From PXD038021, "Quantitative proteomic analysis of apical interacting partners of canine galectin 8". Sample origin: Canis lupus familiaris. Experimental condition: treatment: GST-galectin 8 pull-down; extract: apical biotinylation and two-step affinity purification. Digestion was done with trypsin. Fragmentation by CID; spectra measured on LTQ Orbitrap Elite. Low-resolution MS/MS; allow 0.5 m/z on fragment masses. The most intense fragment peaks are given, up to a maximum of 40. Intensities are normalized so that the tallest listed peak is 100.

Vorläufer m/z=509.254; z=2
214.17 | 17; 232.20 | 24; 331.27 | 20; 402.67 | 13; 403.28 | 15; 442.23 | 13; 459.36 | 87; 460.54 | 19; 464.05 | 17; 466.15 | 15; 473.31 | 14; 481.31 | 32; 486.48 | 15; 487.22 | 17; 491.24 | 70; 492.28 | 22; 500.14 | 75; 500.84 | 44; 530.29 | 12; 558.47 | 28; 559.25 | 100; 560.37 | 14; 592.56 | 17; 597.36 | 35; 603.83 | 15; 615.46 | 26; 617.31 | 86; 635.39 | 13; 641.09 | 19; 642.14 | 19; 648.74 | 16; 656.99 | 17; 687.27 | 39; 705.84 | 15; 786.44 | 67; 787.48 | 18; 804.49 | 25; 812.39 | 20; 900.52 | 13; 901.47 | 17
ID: LC(cam)EGVGAVNV
Est. probability: 0.99
Not ruled out: none
PTMs: carbamidomethylation on C2
Calculated mass: 1016.4961 Da
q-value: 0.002
Measured neutral mass: 1016.493 Da
Termini: one end was not made by the enzyme
Peaks accounted for:
214.17 | 17 y2-H2O; 232.20 | 24 y2; 331.27 | 20 y3; 402.67 | 13 ?; 403.28 | 15 b3; 442.23 | 13 b4-H2O; 459.36 | 87 y5; 460.54 | 19 y5 M+1; 464.05 | 17 ?; 466.15 | 15 ?; 473.31 | 14 ?; 481.31 | 32 ?; 486.48 | 15 ?; 487.22 | 17 ?; 491.24 | 70 ?; 492.28 | 22 ?; 500.14 | 75 precursor-H2O^2; 500.84 | 44 ?; 530.29 | 12 ?; 558.47 | 28 y6; 559.25 | 100 b5; 560.37 | 14 b5 M+1; 592.56 | 17 ?; 597.36 | 35 ?; 603.83 | 15 ?; 615.46 | 26 y7; 617.31 | 86 ?; 635.39 | 13 ?; 641.09 | 19 ?; 642.14 | 19 ?; 648.74 | 16 ?; 656.99 | 17 ?; 687.27 | 39 b7; 705.84 | 15 ?; 786.44 | 67 b8; 787.48 | 18 b8 M+1; 804.49 | 25 ?; 812.39 | 20 ?; 900.52 | 13 b9; 901.47 | 17 ?